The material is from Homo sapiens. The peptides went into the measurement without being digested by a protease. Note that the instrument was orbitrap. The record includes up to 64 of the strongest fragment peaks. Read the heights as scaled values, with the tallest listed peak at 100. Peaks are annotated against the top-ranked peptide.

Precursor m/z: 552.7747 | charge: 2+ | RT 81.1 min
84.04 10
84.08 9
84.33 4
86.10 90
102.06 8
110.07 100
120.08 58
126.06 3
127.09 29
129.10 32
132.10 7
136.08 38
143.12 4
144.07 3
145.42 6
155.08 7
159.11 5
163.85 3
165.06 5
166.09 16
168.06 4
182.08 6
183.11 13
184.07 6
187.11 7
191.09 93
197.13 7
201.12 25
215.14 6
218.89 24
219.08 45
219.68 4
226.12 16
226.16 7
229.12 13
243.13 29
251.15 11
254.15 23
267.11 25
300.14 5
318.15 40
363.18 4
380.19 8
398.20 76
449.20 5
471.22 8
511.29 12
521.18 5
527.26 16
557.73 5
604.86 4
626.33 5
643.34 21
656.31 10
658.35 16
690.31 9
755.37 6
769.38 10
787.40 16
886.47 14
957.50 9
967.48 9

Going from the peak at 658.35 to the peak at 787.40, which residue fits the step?
The observed gap, 129.05, agrees with the residue mass of glutamate (E), 129.04.

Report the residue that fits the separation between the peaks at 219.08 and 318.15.
Gap: 99.07 | Match: valine (V) | Residue mass: 99.07

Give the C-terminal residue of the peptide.
The residue is leucine or isoleucine (L/I).

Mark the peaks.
[(132.10, "y(1)"), (398.20, "y(3)"), (511.29, "y(4)"), (658.35, "y(5)"), (787.40, "y(6)"), (886.47, "y(7)"), (957.50, "y(8)"), (219.08, "b(2)"), (318.15, "b(3)"), (243.13, "y(2)-H2O"), (380.19, "y(3)-H2O"), (769.38, "y(6)-H2O"), (155.08, "b(2)-CH4SO"), (254.15, "b(3)-CH4SO"), (300.14, "b(3)-H2O"), (643.34, "b(6)-CH4SO"), (191.09, "a(2)"), (201.12, "internal-VE-CO"), (229.12, "internal-VE"), (251.15, "internal-LH"), (267.11, "internal-HE"), (527.26, "internal-EFLH"), (84.04, "immonium E-H2O"), (86.10, "immonium L/I"), (102.06, "immonium E"), (110.07, "immonium H"), (120.08, "immonium F")]

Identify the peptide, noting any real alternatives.
M(+15.99)AVEFLHEL
ID confidence: 0.99

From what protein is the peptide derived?
N-acetylneuraminate-9-phosphate synthase (NANS, Q9NR45), residues 117 to 125.

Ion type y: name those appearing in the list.
y1, y3, y4, y5, y6, y7 and y8.

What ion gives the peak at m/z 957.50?
The annotation at m/z 957.50 is y(8), which stands for the last 8 residues (AVEFLHEL), charge 1+.